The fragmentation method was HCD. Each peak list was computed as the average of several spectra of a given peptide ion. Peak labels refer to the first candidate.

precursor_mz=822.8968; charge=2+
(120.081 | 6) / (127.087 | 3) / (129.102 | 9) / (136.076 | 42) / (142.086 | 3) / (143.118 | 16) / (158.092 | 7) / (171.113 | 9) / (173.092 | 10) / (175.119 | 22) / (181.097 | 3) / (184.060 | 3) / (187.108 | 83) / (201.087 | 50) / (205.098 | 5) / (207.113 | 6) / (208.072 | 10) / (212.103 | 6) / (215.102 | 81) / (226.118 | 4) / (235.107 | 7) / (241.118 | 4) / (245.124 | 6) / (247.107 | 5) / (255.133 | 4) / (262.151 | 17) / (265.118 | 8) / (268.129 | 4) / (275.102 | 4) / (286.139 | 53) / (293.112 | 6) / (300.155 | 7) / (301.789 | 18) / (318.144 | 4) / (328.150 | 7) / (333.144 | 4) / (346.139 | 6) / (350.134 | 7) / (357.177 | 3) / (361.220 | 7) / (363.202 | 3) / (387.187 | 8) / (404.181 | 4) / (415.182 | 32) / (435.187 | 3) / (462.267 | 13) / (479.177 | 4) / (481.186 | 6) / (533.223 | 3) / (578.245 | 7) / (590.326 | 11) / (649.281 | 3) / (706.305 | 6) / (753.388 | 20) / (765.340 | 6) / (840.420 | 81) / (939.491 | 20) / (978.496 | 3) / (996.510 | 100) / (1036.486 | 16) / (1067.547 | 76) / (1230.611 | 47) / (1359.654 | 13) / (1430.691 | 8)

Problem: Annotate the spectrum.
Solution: y9 = 996.510 | a2 = 187.108 | b2 = 215.102 | y7 = 840.420 | y10 = 1067.547 | b3 = 286.139 | int AE = 201.087 | y11 = 1230.611 | immonium Y = 136.076 | b4 = 415.182 | y1 = 175.119 | y8 = 939.491 | y6 = 753.388 | y2 = 262.151 | int VA-CO = 143.118 | y12 = 1359.654 | y4 = 462.267 | y5 = 590.326 | int AE-CO = 173.092 | int VA = 171.113 | int EY-CO = 265.118 | y13 = 1430.691 | a4 = 387.187 | int YA = 235.107 | y3 = 361.220 | y1-NH3 = 158.092 | b5 = 578.245 | int VAE = 300.155 | int YA-CO = 207.113 | b7 = 706.305 | int EY = 293.112 | y2-NH3 = 245.124 | int EY-H2O = 275.102 | b3-H2O = 268.129 | y9-H2O = 978.496 | int AEYA = 435.187 | b6 = 649.281

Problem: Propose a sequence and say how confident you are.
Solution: DVAEYAGVSYQTVSR
How sure: very strong

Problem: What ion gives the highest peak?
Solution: Ion: y9. m/z: 996.510. Corresponds to the last 9 residues (GVSYQTVSR), charge 1+.

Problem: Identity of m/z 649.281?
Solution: The peak at m/z 649.281 belongs to b6, i.e. the first 6 residues (DVAEYA), charge 1+.

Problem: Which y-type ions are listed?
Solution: y1, y2, y3, y4, y5, y6, y7, y8, y9, y10, y11, y12 and y13.

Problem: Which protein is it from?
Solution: Lactose operon repressor (lacI, P03023), residues 8 to 22.